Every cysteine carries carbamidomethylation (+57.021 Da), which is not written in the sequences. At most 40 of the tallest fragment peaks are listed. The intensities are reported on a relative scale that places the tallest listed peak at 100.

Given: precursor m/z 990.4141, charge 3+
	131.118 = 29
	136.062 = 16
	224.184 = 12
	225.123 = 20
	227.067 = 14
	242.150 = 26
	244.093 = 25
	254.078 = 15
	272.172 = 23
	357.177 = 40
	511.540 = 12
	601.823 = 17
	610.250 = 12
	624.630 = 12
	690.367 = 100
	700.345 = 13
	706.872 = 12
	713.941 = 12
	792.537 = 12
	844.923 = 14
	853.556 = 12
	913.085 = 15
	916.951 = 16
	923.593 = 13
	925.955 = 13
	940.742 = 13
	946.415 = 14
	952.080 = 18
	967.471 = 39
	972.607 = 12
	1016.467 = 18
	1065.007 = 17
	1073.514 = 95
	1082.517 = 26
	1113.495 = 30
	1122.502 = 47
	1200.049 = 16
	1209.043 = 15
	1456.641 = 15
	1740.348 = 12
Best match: LQDS(ph)SDPDTGSEEEVSSRLS(ph)PPHSPR - 30%; else LQDSS(ph)DPDTGSEEEVSSRLS(ph)PPHSPR - 30%; else LQDS(ph)SDPDTGSEEEVSS(ph)RLSPPHSPR - 5%; else LQDS(ph)SDPDTGSEEEVS(ph)SRLSPPHSPR - 5%
Localization is not certain.
Observed mass: 2968.220 Da
Peak annotations, taking the likeliest candidate: 225.123 [b2-NH3], 242.150 [b2], 244.093 [internal QD], 272.172 [y2], 357.177 [b3], 601.823 [y11-H3PO4^2+], 690.367 [y6], 700.345 [y12^2+], 844.923 [y15-H3PO4^2+], 916.951 [y17-H3PO4^2+], 967.471 [y18-H3PO4^2+], 1016.467 [y18^2+], 1073.514 [y20-H3PO4^2+], 1113.495 [y20-H2O^2+], 1122.502 [y20^2+]

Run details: Sample source (organism): Mus musculus. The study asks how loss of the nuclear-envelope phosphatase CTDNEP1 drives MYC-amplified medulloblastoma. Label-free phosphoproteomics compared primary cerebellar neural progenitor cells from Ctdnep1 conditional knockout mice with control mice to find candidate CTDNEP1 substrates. Sample conditions: material: cerebellar neural progenitor cells (primary culture); extract: phosphopeptides. Enzyme used for proteolysis: trypsin. MS/MS acquired on LTQ Orbitrap Elite.